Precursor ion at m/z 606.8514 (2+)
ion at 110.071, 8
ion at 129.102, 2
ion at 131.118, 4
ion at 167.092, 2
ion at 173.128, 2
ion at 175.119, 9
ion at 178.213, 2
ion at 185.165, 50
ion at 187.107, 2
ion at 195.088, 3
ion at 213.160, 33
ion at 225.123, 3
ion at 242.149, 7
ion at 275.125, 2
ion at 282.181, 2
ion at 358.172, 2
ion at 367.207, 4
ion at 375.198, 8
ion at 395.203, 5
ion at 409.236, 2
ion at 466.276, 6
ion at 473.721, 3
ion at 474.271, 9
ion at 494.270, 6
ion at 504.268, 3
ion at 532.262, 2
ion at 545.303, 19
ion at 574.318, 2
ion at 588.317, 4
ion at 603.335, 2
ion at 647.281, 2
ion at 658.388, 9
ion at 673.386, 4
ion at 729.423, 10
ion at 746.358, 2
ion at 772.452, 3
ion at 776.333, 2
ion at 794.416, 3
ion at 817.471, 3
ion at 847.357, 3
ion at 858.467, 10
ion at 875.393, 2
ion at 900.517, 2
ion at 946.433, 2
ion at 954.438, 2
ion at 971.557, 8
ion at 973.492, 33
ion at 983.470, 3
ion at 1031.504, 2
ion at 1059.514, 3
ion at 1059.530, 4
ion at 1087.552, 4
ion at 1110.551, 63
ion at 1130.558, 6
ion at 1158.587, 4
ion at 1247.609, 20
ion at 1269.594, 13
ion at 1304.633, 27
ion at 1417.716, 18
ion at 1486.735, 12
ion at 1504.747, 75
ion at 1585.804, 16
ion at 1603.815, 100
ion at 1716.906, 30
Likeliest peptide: LQAQVVDLQAK (probable, 90%)
Mods: none
Molecular formula: C53H93N15O17
Error: +0.7 ppm
Share of listed intensity explained: 4%
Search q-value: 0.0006
Measured neutral mass: 1211.688 Da
What each peak is: y(9) at 971.557, b(2) at 242.149, y(6) at 673.386, y(7) at 772.452, b(2)-NH3 at 225.123, y(8) at 900.517, y(5) at 574.318, y(1)-H2O at 129.102
Likely interfering peptide: VLVSLGHHDEALAVAER, 3+, precursor 606.00. Ions: y(1) at 175.119, b(2) at 213.160, y(3) at 375.198, y(5) at 545.303, y(6) at 658.388, y(7) at 729.423, y(8) at 858.467, y(9) at 973.492, b(10) at 1087.552, y(10) at 1110.551, b(11) at 1158.587, y(11) at 1247.609, y(12) at 1304.633, y(13) at 1417.716, y(14) at 1504.747, y(15) at 1603.815, y(16) at 1716.906

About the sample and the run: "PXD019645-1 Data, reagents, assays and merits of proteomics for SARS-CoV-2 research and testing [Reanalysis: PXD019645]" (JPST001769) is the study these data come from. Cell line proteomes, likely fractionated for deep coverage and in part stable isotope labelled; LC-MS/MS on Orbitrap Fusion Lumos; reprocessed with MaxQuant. Cleaved with trypsin. Source instrument: Orbitrap Fusion Lumos.